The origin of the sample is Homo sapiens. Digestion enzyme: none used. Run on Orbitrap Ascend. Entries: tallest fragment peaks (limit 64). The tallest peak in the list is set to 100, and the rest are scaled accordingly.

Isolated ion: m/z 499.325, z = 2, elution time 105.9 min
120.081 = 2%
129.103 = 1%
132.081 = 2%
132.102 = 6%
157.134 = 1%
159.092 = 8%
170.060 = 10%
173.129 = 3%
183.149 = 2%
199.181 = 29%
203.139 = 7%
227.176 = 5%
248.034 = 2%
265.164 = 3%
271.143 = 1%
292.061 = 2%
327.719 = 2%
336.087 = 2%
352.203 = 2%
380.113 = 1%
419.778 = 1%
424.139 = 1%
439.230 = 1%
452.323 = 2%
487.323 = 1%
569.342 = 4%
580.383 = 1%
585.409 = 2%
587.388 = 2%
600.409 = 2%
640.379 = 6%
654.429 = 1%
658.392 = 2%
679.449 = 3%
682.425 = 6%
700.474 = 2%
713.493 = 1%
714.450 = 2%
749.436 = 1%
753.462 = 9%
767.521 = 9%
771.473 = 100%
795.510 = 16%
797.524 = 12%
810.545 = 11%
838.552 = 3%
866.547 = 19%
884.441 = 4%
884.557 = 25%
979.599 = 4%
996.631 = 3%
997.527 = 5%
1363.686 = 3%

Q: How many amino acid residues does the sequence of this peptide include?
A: The peptide has 9 residues.

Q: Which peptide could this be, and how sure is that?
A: LLGERLLAL
How sure: near certain, 99%

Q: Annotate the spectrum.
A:
ion	m/z
y1	132.10
a2	199.18
y2	203.14
b2	227.18
b5	569.34
y5	585.41
a6	654.43
b6	682.43
y6	714.45
y7-H2O	753.46
y7	771.47
b7	795.51
a8	838.55
b8	866.55
y8	884.56

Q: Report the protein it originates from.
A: Serum paraoxonase/arylesterase 2 (PON2, Q15165), residues 16 to 24.